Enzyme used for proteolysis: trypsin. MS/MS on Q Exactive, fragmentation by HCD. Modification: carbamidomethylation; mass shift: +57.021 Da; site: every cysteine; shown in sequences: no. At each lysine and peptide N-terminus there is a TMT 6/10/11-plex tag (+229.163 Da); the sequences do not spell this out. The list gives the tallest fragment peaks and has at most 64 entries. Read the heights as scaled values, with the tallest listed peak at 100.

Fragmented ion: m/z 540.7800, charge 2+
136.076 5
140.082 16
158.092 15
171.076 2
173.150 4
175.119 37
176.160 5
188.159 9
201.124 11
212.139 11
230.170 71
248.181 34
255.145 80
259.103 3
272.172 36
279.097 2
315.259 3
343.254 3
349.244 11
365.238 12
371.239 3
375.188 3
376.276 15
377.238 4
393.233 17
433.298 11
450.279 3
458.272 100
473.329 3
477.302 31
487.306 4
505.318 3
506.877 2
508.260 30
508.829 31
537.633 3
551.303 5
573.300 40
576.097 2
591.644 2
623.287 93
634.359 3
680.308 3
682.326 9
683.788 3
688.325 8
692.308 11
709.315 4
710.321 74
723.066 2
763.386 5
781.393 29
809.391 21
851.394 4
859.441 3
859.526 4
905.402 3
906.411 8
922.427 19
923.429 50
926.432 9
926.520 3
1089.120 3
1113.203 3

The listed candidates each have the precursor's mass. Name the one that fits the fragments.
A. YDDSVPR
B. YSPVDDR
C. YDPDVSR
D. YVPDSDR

(A)
For the b and y ions, the match counts are 11 for A, 3 for B, 5 for C and 3 for D.

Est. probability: 99%
Labelled peaks: {"y1": 175.119, "y2": 272.172, "y3": 371.239, "y4": 458.272, "y5": 573.300, "y6": 688.325, "b1": 393.233, "b2": 508.260, "b3": 623.287, "b4": 710.321, "b5": 809.391, "y1-NH3": 158.092, "y2-NH3": 255.145, "b4-H2O": 692.308, "a1": 365.238, "a4": 682.326, "a5": 781.393, "Imm-Y": 136.076, "intact tag": 230.170}